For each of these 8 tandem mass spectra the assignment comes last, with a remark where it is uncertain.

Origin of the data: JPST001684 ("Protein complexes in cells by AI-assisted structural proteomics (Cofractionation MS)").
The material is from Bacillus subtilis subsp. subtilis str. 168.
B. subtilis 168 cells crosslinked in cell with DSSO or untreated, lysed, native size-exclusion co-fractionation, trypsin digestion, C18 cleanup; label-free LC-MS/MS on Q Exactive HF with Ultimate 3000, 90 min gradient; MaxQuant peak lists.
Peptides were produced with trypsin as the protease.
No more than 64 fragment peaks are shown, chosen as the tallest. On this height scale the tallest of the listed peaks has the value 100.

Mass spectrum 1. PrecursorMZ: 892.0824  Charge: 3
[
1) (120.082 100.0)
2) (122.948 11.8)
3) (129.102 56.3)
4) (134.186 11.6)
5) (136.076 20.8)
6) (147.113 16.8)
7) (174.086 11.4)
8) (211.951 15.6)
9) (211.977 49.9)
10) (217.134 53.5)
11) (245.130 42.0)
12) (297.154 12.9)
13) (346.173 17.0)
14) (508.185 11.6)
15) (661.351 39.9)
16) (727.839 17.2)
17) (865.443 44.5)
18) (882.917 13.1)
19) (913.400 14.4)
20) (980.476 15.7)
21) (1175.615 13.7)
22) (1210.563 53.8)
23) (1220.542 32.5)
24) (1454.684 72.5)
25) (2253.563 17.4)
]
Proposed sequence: EMKPETAGSFAAPFTEDGFSQAVEK (fairly confident)
Molecular formula: C118H176N28O41S
From protein: Aminodeoxychorismate synthase component 1 (pabB, P28820)
Order not shown by the fragments: E1-A12, P13-F14, T15-E16, G18-F19, S20-E24
Fragment matches:
- 120.082: imm. F
- 129.102: y1-H2O
- 147.113: y1
- 217.134: internal-PF-CO
- 245.130: internal-PF
- 661.351: y6
- 727.839: y13++
- 865.443: y8
- 913.400: b9-H2O
- 980.476: y9
- 1210.563: y11
- 1454.684: y13

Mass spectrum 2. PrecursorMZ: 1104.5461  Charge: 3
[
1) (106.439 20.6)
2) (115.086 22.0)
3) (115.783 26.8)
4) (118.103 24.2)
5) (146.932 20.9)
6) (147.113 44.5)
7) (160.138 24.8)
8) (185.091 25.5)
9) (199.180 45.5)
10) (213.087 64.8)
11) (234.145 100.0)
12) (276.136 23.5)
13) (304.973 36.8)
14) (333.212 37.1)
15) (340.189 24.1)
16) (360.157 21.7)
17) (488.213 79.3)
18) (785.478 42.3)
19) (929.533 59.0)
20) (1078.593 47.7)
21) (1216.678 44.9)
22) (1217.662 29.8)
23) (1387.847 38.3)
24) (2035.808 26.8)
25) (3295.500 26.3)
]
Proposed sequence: EVNPSPYMAYLETPDFQIIC[+71.0371]GSPELLVSK (tentative)
Fragment matches:
- 147.113: y1
- 234.145: y2
- 333.212: y3
- 340.189: internal-PEL
- 360.157: internal-PDF
- 488.213: internal-PDFQ
- 785.478: y7
- 929.533: y9

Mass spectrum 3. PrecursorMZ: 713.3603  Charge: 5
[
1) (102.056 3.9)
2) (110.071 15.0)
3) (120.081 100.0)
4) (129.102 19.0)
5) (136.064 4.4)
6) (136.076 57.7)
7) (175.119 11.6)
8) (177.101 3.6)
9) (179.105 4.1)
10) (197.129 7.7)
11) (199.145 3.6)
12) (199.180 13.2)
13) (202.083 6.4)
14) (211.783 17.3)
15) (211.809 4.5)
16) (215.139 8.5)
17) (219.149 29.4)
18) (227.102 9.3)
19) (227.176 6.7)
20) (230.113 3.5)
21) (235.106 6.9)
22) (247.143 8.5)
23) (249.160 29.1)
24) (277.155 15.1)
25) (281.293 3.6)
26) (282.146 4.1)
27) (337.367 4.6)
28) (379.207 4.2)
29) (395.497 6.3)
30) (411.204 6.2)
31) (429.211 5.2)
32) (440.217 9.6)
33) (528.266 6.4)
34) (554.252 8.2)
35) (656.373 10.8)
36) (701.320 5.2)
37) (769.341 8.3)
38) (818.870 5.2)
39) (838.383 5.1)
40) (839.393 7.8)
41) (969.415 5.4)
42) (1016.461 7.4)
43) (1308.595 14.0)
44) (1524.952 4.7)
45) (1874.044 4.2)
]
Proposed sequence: IYYATQVSVKPPSFVVFVNDPELMHFSYER (fairly confident)
Molecular formula: C168H244N38O46S
From protein: GTPase Der (der, P50743)
Order not shown by the fragments: I1-Y2, A4-F17, N19-D20, P21-L23, S27-E29
Fragment matches:
- 102.056: imm. E
- 110.071: imm. H
- 120.081: imm. F
- 136.076: imm. Y
- 175.119: y1
- 199.145: internal-VV
- 219.149: internal-FV-CO
- 227.102: internal-PE
- 230.113: internal-TQ
- 235.106: internal-YA
- 247.143: internal-FV
- 249.160: a2
- 277.155: b2
- 282.146: internal-PPS
- 429.211: internal-PPSF
- 440.217: b3
- 554.252: y4
- 701.320: y5
- 769.341: y12++
- 818.870: y13++
- 838.383: y6
- 969.415: y7
- 1308.595: y10

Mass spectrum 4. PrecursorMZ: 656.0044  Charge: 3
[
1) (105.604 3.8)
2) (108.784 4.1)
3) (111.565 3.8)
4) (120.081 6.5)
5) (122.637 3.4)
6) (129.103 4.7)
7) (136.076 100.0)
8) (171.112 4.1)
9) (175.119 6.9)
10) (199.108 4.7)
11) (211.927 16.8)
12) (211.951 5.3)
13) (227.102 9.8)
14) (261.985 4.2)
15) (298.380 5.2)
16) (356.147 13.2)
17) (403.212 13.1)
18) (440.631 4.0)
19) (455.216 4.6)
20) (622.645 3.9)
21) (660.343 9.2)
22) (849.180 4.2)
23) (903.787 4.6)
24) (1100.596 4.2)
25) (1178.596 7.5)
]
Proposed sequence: LGYPEEVYELLKEPMR (fairly confident)
Molecular formula: C90H140N20O27S
From protein: Cryptic catabolic NAD-specific glutamate dehydrogenase GudB (gudB, P50735)
Order not shown by the fragments: L1-G2, Y3-L11, K12-E13, P14-M15
Fragment matches:
- 136.076: imm. Y
- 171.112: b2
- 175.119: y1
- 199.108: internal-PE-CO
- 227.102: internal-PE
- 356.147: internal-PEE
- 403.212: y3
- 455.216: internal-PEEV
- 660.343: y5

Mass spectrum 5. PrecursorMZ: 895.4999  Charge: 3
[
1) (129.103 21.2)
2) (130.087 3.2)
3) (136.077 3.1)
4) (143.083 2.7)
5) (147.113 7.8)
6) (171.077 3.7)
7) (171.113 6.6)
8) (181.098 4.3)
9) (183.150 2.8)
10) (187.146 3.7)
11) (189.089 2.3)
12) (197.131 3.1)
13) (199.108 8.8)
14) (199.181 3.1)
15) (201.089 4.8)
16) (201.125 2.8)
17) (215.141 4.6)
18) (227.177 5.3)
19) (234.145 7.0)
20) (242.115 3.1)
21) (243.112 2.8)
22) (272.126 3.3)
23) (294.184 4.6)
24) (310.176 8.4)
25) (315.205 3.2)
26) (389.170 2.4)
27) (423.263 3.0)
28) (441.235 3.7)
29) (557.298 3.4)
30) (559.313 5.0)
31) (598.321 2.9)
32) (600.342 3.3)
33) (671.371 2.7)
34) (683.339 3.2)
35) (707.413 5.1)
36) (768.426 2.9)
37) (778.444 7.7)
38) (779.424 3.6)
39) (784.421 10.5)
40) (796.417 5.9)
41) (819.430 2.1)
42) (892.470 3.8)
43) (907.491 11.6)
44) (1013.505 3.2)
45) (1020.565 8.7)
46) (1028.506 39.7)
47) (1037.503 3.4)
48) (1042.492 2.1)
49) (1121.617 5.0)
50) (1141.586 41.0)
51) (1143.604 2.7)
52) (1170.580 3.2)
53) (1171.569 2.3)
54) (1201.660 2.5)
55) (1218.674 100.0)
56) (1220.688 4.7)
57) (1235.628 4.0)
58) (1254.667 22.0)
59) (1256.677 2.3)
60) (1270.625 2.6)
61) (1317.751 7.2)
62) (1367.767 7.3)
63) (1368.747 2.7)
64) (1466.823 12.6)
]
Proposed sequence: KISGDVAGNADILLVPTIEAGNILYK (confident)
Molecular formula: C121H202N30O38
From protein: Probable phosphate butyryltransferase (yqiS, P54530)
Order not shown by the fragments: K1-V6, G8-D11, G21-I23
Fragment matches:
- 129.103: y1-H2O
- 130.087: y1-NH3
- 136.077: imm. Y
- 147.113: y1
- 171.113: internal-VA
- 181.098: internal-PT-H2O
- 187.146: internal-TI-CO
- 197.131: internal-VP
- 199.108: internal-PT
- 199.181: internal-IL-CO
- 201.089: internal-EA
- 201.125: internal-IS
- 215.141: internal-TI
- 227.177: internal-IL
- 272.126: internal-GDV
- 310.176: y2
- 423.263: y3
- 441.235: internal-PTIE
- 600.342: b6
- 671.371: b7
- 707.413: y6
- 778.444: y7
- 907.491: y8
- 1020.565: y9
- 1028.506: b11
- 1121.617: y10
- 1141.586: b12
- 1201.660: y11-NH3
- 1218.674: y11
- 1254.667: b13
- 1317.751: y12
- 1367.767: b14
- 1466.823: b15

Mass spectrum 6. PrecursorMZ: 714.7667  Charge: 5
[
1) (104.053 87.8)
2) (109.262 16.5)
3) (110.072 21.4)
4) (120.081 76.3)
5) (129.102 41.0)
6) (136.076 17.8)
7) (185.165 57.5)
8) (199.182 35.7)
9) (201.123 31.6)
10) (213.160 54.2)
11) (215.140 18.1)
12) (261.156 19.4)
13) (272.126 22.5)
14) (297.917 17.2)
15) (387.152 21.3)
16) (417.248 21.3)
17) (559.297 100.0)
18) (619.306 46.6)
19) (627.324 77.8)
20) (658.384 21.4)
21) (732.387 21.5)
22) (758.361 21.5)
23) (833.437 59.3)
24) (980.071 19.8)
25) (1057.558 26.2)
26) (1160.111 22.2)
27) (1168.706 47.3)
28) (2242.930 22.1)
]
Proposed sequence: HFITQMAEDGVDIPLIHQHAEQLITLSDLER (tentative)
Fragment matches:
- 104.053: imm. M
- 110.072: imm. H
- 120.081: imm. F
- 201.123: internal-LS
- 215.140: internal-IT
- 272.126: internal-DGV
- 387.152: internal-DGVD
- 417.248: y3
- 619.306: y5
- 627.324: b5
- 732.387: y6
- 758.361: b6
- 833.437: y7

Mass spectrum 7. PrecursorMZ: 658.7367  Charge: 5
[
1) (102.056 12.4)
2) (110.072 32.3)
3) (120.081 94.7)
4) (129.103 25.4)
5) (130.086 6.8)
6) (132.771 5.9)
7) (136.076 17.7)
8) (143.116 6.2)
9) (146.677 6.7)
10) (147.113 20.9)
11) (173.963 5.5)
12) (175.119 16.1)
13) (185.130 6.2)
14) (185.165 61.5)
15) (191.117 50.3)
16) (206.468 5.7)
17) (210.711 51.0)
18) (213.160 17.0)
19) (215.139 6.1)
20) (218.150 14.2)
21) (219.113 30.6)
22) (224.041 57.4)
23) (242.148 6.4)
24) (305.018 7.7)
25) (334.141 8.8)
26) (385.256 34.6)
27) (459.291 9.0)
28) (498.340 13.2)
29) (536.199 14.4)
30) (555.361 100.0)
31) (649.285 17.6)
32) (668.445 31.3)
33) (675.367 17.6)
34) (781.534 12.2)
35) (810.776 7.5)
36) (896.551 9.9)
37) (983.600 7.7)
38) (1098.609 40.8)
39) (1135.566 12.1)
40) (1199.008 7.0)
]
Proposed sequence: IVADRDTDDILGVHMIGPHVTDMISEAGLAK (tentative)
Fragment matches:
- 102.056: imm. E
- 110.072: imm. H
- 129.103: y1-H2O
- 130.086: y1-NH3
- 147.113: y1
- 185.165: a2
- 213.160: b2
- 218.150: y2
- 242.148: internal-AGL
- 459.291: y5
- 675.367: y7
- 1135.566: y11

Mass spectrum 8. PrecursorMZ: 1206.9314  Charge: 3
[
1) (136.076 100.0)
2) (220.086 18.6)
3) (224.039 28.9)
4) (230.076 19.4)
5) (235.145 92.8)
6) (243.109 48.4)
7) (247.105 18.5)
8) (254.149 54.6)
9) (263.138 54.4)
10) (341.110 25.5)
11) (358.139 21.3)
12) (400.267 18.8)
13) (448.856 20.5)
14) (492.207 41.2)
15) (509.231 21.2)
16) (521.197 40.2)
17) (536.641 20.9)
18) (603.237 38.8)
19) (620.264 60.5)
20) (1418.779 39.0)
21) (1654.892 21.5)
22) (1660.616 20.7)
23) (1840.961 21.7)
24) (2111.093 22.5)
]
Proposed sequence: VYDNQPGVMTNSPDFIWHVTNLQQYTGIRPK (tentative)
Fragment matches:
- 136.076: imm. Y
- 230.076: internal-DN
- 235.145: a2
- 243.109: internal-NQ
- 254.149: internal-PGV
- 263.138: b2
- 400.267: y3
- 492.207: b4
- 521.197: internal-YDNQ
- 603.237: b5-NH3
- 620.264: b5
- 1418.779: y12
- 1654.892: y14
- 1840.961: y15